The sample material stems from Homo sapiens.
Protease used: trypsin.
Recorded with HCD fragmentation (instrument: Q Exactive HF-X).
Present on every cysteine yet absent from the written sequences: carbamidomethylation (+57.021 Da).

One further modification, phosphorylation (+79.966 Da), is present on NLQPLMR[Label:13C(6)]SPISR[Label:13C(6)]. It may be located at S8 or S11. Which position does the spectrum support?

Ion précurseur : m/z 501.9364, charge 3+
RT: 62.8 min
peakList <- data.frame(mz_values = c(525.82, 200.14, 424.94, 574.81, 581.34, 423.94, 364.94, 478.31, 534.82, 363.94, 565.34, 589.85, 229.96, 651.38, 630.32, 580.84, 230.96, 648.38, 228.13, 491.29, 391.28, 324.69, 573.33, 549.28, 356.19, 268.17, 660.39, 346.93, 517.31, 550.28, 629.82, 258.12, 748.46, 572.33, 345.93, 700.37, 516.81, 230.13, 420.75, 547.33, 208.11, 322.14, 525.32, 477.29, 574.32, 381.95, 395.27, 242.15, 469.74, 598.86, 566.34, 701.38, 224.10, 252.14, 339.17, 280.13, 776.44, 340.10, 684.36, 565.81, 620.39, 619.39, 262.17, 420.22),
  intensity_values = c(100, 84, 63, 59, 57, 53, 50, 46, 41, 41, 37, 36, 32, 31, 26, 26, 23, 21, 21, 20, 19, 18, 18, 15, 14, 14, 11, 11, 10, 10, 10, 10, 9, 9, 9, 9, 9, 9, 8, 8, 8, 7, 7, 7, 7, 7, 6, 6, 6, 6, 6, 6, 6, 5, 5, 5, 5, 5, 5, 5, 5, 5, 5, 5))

The modification sits at S8, so the peptide is NLQPLMR[Label:13C(6)]S[Phospho]PISR[Label:13C(6)]. The observation of y2 at 268.17 and y4 at 478.31 is consistent with S8 and inconsistent with S11.

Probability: 0.99
Assignments: 200.14: a2; 228.13: b2; 268.17: y2; 339.17: b3-NH3; 356.19: b3; 420.75: y7-H3PO4 2+; 469.74: y7 2+; 477.29: y8-H3PO4 2+; 478.31: y4; 525.82: y9-H3PO4 2+; 547.33: y5-H3PO4; 574.81: y9 2+; 589.85: y10-H3PO4 2+; 630.32: y10-NH3 2+